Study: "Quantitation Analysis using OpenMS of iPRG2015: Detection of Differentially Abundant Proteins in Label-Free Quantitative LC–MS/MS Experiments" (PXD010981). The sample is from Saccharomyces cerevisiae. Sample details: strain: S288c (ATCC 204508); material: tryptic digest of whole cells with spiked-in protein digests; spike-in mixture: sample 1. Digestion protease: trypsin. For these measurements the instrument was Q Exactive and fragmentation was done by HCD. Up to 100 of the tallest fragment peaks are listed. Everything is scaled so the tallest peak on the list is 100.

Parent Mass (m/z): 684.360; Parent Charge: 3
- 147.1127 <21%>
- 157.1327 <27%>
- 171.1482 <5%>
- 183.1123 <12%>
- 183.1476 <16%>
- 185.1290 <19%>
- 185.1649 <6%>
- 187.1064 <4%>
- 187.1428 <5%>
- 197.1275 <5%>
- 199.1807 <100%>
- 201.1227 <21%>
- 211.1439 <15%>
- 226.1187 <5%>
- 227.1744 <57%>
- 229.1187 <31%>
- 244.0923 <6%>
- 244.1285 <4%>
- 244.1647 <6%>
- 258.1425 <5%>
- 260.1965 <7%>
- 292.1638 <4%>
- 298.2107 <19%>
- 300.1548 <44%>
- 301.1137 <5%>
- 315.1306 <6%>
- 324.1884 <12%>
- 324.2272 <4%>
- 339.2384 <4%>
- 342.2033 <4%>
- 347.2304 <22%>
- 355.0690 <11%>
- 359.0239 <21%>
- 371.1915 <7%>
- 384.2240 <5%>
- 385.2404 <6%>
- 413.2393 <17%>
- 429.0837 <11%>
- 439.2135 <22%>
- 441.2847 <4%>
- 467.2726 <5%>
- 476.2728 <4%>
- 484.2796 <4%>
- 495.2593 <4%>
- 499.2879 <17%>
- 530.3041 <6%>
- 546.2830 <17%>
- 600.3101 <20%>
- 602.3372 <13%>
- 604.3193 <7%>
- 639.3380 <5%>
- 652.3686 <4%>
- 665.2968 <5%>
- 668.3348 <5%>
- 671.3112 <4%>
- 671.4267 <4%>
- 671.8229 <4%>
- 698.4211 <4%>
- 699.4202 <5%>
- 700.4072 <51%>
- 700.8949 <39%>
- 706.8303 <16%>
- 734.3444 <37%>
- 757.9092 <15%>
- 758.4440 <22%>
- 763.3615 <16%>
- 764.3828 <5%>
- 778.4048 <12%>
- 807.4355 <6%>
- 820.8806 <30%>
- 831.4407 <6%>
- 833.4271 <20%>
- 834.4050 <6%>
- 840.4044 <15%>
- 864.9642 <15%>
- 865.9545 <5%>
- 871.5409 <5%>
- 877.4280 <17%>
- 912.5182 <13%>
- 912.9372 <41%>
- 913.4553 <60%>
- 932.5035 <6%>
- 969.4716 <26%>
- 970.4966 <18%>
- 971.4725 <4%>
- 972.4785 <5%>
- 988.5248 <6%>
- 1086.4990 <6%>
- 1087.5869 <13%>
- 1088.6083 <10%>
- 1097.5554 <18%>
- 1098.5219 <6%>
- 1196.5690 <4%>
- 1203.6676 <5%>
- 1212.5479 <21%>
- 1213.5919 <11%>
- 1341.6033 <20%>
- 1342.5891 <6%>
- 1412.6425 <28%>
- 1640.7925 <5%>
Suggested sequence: ILAIDIAEDKESNYESIK
How sure: 90%
Modified residues: none; Calculated monoisotopic mass: 2050.0470 Da; Bond coverage: 14 of 17; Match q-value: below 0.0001; Residues whose order the peaks leave open: E8-D9, S12-N13
Fragment annotation: [(147.1127, "y1"), (260.1965, "y2"), (347.2304, "y3"), (476.2728, "y4"), (639.3380, "y5"), (840.4044, "y7"), (969.4716, "y8"), (1097.5554, "y9"), (1341.6033, "y11"), (671.3112, "y11++"), (1412.6425, "y12"), (706.8303, "y12++"), (763.3615, "y13++"), (1640.7925, "y14"), (820.8806, "y14++"), (877.4280, "y15++"), (912.9372, "y16++"), (227.1744, "b2"), (298.2107, "b3"), (199.1807, "a2"), (300.1548, "AID internal"), (342.2033, "IDI internal"), (413.2393, "LAID internal")]